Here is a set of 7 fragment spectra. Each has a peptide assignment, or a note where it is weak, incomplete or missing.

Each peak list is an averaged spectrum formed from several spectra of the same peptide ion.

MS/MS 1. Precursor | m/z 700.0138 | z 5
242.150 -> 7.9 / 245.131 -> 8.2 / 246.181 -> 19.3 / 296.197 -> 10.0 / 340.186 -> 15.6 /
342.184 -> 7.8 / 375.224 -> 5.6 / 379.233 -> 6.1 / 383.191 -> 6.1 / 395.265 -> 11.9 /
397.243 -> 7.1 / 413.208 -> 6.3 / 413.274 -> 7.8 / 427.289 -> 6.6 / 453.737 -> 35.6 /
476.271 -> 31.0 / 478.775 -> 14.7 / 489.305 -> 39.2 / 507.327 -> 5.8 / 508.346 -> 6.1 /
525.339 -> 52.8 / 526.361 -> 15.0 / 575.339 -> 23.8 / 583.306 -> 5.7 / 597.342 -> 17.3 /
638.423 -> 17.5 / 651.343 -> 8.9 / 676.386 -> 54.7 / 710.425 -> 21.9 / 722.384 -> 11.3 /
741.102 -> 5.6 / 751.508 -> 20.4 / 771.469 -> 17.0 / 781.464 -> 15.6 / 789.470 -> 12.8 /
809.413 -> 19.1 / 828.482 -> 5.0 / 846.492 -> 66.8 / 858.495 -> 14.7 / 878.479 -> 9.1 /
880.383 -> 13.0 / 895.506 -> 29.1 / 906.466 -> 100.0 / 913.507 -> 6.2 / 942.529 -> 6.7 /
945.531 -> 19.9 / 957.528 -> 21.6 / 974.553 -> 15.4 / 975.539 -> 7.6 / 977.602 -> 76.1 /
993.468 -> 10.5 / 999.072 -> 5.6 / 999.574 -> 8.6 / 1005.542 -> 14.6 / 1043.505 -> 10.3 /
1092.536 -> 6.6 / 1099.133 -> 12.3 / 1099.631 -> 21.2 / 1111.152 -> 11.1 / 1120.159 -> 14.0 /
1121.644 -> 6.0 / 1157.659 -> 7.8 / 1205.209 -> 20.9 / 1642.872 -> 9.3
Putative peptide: LVTVIIKPFKLEDVREALSSIGIQGLTVTEVK - 90%
PTMs: none
Theoretical neutral mass: 3495.0328 Da
Order not fixed by the main ion series: L1-V4, I6-S20, I21-G22, V31-K32
Peak labels: y2 = 246.181 | b3-H2O = 296.197 | y3 = 375.224 | b4-H2O = 395.265 | b4 = 413.274 | internal TVII = 427.289 | y4 = 476.271 | y9-H2O(2+) = 478.775 | b5-H2O = 508.346 | b5 = 526.361 | y5 = 575.339 | y6 = 676.386 | y7 = 789.470 | y8-H2O = 828.482 | y8 = 846.492 | y18-NH3(2+) = 942.529 | y9-NH3 = 957.528 | y9 = 974.553 | b20-H2O(2+) = 1111.152 | b20(2+) = 1120.159 | b22(2+) = 1205.209

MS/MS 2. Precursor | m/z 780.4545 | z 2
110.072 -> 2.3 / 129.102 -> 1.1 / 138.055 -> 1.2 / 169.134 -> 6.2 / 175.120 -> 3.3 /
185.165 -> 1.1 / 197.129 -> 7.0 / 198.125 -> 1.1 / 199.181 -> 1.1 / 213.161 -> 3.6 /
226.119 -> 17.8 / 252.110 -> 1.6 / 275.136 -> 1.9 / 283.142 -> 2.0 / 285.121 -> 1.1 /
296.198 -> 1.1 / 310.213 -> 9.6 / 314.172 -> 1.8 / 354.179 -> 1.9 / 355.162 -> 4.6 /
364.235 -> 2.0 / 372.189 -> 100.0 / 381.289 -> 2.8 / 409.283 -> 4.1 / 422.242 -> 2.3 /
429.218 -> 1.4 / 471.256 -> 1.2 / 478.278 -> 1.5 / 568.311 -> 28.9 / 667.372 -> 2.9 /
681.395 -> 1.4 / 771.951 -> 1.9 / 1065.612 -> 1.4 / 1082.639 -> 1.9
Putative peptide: LLHNPLEIEVARR - 90%
PTMs: none
Theoretical neutral mass: 1558.8944 Da
Order not fixed by the main ion series: P5-R12
Peak labels: imm. H = 110.072 | y1 = 175.120 | a2 = 199.181 | b3 = 364.235 | b4 = 478.278 | y11(2+) = 667.372 | prec-NH3(2+) = 771.951 | y9-NH3 = 1065.612 | y9 = 1082.639

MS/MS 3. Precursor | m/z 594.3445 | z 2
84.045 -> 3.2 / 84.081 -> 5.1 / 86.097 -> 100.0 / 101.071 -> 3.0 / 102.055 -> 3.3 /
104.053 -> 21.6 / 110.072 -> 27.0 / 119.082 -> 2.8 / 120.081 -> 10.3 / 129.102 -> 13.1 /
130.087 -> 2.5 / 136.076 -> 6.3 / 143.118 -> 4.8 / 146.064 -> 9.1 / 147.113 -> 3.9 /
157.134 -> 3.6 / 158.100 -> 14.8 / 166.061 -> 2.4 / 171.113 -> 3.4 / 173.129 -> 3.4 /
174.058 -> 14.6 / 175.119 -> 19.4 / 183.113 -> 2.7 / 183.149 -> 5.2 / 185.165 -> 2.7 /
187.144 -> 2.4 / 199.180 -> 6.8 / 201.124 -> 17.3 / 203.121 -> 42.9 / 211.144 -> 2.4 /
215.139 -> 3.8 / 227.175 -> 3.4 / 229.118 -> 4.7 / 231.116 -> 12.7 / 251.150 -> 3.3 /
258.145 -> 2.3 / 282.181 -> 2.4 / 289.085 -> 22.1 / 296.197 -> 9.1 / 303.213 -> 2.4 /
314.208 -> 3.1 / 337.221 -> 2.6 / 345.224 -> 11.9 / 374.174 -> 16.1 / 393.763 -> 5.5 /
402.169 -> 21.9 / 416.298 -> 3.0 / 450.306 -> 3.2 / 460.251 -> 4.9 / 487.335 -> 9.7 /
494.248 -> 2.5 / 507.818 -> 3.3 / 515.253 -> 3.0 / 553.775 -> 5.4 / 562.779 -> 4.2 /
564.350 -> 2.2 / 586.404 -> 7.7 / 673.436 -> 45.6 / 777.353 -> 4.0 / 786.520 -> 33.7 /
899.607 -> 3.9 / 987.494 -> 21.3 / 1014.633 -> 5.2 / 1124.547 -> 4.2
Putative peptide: [Acetyl]-MDIISVALKR - 99%
PTMs: acetylation on the N-terminus
Theoretical neutral mass: 1186.6744 Da
Order not fixed by the main ion series: none
Peak labels: imm. K-NH3 = 84.081 | imm. L/I = 86.097 | imm. M = 104.053 | internal VA-CO = 143.118 | a1 = 146.064 | internal VA = 171.113 | internal IS-CO = 173.129 | b1 = 174.058 | y1 = 175.119 | internal IS-H2O = 183.113 | internal II-CO = 199.180 | internal IS = 201.124 | internal II = 227.175 | internal DI = 229.118 | internal SVA = 258.145 | b2 = 289.085 | internal IIS-H2O = 296.197 | y2 = 303.213 | internal IIS = 314.208 | y6(2+) = 337.221 | a3 = 374.174 | y7(2+) = 393.763 | b3 = 402.169 | y3 = 416.298 | y8(2+) = 450.306 | y4 = 487.335 | y9(2+) = 507.818 | b4 = 515.253 | y5 = 586.404 | y6 = 673.436 | y7 = 786.520 | y8 = 899.607 | y9 = 1014.633

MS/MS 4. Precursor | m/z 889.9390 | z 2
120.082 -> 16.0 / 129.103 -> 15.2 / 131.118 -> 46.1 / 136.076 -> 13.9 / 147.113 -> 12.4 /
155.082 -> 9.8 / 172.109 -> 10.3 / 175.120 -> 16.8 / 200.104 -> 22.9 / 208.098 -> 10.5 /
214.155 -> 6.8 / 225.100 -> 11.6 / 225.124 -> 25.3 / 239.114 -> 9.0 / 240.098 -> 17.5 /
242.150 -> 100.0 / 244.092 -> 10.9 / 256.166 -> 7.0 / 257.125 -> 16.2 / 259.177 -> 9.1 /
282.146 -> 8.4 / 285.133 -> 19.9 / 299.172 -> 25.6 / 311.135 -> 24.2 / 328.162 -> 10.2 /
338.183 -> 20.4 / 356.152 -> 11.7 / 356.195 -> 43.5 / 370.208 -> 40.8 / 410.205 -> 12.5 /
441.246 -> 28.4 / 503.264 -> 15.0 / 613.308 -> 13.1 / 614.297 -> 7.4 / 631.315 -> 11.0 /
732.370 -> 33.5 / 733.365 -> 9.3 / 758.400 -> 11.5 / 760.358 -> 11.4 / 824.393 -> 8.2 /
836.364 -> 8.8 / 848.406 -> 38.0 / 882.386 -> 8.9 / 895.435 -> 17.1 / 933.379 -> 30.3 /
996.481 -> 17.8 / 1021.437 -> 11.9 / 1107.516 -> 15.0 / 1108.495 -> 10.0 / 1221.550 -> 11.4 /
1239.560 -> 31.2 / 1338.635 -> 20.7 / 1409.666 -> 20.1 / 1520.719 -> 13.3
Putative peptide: LQQAVDQTYTQFHSL - 99%
PTMs: none
Theoretical neutral mass: 1777.8635 Da
Order not fixed by the main ion series: L1-Q2, D6-Q7, H13-S14
Peak labels: imm. F = 120.082 | imm. Y = 136.076 | internal QA-CO = 172.109 | internal QA = 200.104 | a2 = 214.155 | internal HS = 225.100 | b2-NH3 = 225.124 | b2 = 242.150 | internal DQ = 244.092 | internal QQ = 257.125 | internal FH = 285.133 | internal QAV = 299.172 | internal QQA = 328.162 | y3-H2O = 338.183 | y3 = 356.195 | b3 = 370.208 | b4 = 441.246 | y4 = 503.264 | y5-H2O = 613.308 | y5-NH3 = 614.297 | y5 = 631.315 | y6 = 732.370 | y6+i = 733.365 | y13-H2O(2+) = 760.358 | b14(2+) = 824.393 | y7 = 895.435 | y8 = 996.481 | y9-NH3 = 1107.516 | y10-H2O = 1221.550 | y10 = 1239.560 | y11 = 1338.635 | y12 = 1409.666 | y13-NH3 = 1520.719

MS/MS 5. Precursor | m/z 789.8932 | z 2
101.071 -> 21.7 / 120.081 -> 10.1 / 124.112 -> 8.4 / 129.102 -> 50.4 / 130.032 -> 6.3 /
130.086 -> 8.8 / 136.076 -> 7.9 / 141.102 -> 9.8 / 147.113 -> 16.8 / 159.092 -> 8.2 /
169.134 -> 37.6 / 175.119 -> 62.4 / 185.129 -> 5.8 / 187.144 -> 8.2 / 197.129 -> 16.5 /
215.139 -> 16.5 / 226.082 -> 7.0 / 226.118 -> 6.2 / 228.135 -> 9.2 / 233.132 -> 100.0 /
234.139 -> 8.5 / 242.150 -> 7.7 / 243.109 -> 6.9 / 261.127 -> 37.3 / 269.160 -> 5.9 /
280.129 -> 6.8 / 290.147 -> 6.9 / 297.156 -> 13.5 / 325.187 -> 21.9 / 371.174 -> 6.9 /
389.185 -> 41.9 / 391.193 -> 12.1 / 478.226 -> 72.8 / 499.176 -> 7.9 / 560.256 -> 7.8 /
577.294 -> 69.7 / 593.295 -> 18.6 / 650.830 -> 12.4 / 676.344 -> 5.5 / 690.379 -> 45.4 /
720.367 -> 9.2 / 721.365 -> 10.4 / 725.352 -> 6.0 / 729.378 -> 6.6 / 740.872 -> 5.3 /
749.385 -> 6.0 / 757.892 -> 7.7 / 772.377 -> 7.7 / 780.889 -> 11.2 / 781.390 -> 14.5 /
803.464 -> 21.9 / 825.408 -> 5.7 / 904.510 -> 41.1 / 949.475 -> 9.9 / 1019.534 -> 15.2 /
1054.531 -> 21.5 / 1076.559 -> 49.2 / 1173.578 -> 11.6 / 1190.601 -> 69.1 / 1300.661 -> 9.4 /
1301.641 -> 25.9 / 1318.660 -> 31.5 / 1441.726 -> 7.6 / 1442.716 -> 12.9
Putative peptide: M[Oxidation]LQNGDTLIVSTDR - 99%
PTMs: oxidation on M1
Theoretical neutral mass: 1577.7719 Da
Order not fixed by the main ion series: M1-L2
Peak labels: imm. Q = 101.071 | y1 = 175.119 | internal TL-CO = 187.144 | b2-CH4SO = 197.129 | internal TL = 215.139 | a2 = 233.132 | a2+i = 234.139 | internal LQ = 242.150 | internal QN = 243.109 | b2 = 261.127 | y2 = 290.147 | b3-CH4SO = 325.187 | b3-H2O = 371.174 | b3 = 389.185 | y3 = 391.193 | y4 = 478.226 | b5 = 560.256 | y5 = 577.294 | y12-H2O(2+) = 650.830 | y6 = 690.379 | prec-CH4SO(2+) = 757.892 | prec-H2O(2+) = 780.889 | prec-H2O(2+)+i = 781.390 | y7 = 803.464 | b8-CH4SO = 825.408 | y8 = 904.510 | y9 = 1019.534 | y10 = 1076.559 | y11-NH3 = 1173.578 | y11 = 1190.601 | y12-H2O = 1300.661 | y12-NH3 = 1301.641 | y12 = 1318.660

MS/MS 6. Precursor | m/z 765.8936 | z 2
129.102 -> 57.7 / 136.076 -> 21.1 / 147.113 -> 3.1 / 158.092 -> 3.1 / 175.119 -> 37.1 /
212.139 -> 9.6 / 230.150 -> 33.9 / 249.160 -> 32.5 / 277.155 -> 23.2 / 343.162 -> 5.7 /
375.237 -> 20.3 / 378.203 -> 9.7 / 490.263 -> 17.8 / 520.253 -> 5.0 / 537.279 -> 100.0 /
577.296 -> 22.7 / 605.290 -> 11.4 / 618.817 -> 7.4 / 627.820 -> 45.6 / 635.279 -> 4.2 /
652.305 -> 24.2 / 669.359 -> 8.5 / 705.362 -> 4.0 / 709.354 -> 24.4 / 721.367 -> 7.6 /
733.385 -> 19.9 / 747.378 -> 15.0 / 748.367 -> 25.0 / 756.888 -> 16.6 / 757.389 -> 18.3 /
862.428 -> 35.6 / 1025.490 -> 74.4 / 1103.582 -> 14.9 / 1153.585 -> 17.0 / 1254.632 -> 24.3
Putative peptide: LYTKYEKDDSIR - 99%
PTMs: none
Theoretical neutral mass: 1529.7726 Da
Order not fixed by the main ion series: S10-I11
Peak labels: imm. Y = 136.076 | y1-NH3 = 158.092 | y1 = 175.119 | internal TK-H2O = 212.139 | internal TK = 230.150 | a2 = 249.160 | b2 = 277.155 | y3 = 375.237 | b3 = 378.203 | y4 = 490.263 | y9(2+) = 577.296 | y5 = 605.290 | y10-H2O(2+) = 618.817 | y10(2+) = 627.820 | b5 = 669.359 | y11(2+) = 709.354 | y6 = 733.385 | prec-H2O(2+) = 756.888 | prec-H2O(2+)+i = 757.389 | y7 = 862.428 | y8 = 1025.490 | y9 = 1153.585 | y10 = 1254.632

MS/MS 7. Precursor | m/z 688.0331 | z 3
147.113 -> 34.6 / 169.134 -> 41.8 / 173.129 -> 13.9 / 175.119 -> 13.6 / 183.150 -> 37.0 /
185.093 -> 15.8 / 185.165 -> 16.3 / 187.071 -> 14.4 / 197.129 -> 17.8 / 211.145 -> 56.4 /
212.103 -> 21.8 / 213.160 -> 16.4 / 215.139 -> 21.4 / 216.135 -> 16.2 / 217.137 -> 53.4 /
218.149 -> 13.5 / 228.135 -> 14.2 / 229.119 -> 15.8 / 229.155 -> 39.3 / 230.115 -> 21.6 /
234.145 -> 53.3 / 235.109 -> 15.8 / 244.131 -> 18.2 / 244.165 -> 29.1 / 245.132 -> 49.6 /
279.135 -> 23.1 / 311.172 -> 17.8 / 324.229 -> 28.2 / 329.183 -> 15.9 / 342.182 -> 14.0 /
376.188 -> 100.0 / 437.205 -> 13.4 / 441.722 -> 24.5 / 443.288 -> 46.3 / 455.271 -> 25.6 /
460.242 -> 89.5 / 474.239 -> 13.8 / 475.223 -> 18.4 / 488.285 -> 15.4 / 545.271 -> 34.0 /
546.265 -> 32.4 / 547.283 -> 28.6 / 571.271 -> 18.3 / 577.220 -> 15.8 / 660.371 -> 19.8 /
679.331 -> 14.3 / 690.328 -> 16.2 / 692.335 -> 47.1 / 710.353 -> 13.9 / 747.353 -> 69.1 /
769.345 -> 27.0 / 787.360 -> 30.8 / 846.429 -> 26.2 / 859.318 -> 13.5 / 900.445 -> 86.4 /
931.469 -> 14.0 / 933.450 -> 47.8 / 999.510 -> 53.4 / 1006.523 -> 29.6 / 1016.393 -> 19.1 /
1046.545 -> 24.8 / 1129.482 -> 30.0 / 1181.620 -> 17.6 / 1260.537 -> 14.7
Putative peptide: LSITASNAAVQGGEAMTTVIK - 60%
Peak labels: y1 = 147.113 | a2 = 173.129 | y4-NH3 = 443.288 | y19(2+) = 931.469 | y10 = 1006.523

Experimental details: Sample organism: Escherichia coli. How were the ions fragmented? By HCD.